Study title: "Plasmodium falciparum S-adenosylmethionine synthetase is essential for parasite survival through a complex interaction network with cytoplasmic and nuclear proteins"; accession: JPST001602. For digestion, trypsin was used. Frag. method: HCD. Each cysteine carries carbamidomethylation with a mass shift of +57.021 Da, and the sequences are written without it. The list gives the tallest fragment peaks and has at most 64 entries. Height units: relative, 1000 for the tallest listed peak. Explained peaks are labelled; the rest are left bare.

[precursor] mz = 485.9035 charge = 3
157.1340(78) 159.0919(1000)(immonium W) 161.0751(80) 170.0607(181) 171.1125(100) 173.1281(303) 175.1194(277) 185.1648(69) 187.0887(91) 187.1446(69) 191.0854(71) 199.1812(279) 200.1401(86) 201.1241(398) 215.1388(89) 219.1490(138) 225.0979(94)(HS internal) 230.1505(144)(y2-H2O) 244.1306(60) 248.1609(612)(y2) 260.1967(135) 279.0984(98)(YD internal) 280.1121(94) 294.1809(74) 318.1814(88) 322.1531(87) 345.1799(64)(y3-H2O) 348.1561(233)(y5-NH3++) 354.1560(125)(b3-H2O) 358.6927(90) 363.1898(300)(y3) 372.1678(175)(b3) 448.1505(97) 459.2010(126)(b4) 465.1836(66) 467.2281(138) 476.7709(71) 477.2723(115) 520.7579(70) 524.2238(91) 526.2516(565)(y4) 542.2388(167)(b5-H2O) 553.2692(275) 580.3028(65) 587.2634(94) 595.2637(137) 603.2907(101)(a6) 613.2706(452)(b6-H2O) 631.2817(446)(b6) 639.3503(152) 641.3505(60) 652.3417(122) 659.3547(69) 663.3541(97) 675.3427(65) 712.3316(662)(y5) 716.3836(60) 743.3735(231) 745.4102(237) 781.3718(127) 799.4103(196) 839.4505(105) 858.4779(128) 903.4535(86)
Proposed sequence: SFHSTAIWYDTK
Confidence: 99%
Modified residues: none | Chemical formula: C68H94N16O20 | Monoisotopic mass: 1454.6830 Da | Precursor mass error: +3.9 ppm | Share of listed intensity explained: 48% | Bond coverage: 7 of 11 | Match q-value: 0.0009 | Residues the ladder does not order: S1-H3, T5-A6, T11-K12